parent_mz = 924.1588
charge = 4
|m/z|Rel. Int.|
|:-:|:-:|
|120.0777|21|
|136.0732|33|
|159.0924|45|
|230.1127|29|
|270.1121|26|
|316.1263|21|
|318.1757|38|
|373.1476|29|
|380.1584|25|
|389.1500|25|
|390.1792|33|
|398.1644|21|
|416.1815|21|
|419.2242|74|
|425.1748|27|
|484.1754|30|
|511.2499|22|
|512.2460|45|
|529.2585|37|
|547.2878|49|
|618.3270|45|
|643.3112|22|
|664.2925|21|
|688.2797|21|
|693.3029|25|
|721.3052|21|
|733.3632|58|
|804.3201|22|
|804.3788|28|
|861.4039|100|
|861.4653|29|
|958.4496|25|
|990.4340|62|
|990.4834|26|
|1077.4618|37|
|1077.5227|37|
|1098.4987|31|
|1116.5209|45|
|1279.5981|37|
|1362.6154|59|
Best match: GETQINSDLTGYGQWEYNFQGNNSEGADAQTGNK (prob. 90%)
Theoretical neutral mass: 3692.5888 Da | Backbone bonds with an ion: 14 of 33 | Protein: Outer membrane porin F (ompF, P02931) | Precursor neutral mass: 3692.606 Da | Order not shown by the fragments: G1-Q4, S7-L9, T10-G11, G13-N23, A27-D28, G32-K34
Peaks accounted for:
y3 318.18
y4 419.22
y5 547.29
y6 618.33
y8 804.38
y9 861.40
y10 990.43
y11 1077.46
b4 416.18
b5 529.26
b6 643.31
b9 958.45
b11 1116.52
b12 1279.60
b3-H2O 270.11
b4-H2O 398.16
b5-H2O 511.25
b11-H2O 1098.50
internal TQ 230.11
internal NNS 316.13
internal GNNS 373.15
internal NFQ 390.18
Imm-Y 136.07
Imm-W 159.09

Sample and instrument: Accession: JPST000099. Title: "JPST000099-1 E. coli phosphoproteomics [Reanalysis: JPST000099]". In terms of species, the sample is from Escherichia coli. Experimental condition: extract: phosphopeptide enrichment. The digestion used trypsin. Spectra were acquired on TripleTOF 5600.